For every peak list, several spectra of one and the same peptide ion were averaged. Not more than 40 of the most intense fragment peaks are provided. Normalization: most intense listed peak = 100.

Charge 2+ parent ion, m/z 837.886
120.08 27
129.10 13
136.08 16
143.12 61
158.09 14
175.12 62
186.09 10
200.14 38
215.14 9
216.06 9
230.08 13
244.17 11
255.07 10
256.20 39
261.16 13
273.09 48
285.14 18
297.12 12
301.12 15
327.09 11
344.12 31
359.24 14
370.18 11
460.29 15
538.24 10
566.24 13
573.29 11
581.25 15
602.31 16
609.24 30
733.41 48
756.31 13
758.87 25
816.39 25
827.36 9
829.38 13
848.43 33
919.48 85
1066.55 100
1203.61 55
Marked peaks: imm(F) 120.08, y1-17 158.09, y1 175.12, int(GGA) 186.09, int(IT) 215.14, b2 216.06, b3-18 255.07, b3 273.09, int(HF) 285.14, b4 344.12, y3 359.24, y4 460.29, a6 581.25, y10^2 602.31, b6 609.24, y6 733.41, b7 756.31, y14^2 758.87, b8 827.36, parent-17^2 829.38, y7 848.43, y8 919.48, y9 1066.55, y10 1203.61
Best hit: [Carbamyl]-DGGAQHFADC[Carbamidomethyl]ITAIR (confidence 99%)
Modifications: carbamylation on the N-terminus and carbamidomethylation on C10
Formula: C69H107N23O24S
Monoisotopic mass: 1673.7580 Da
Protein match: Lipoyl synthase (lipA, P60716)
Protein positions: 143-157
Protein's organism: Escherichia coli
Stretches of unproven order: C10-I11, A13-I14

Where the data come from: Taxon: Escherichia coli. Fragmentation method: HCD.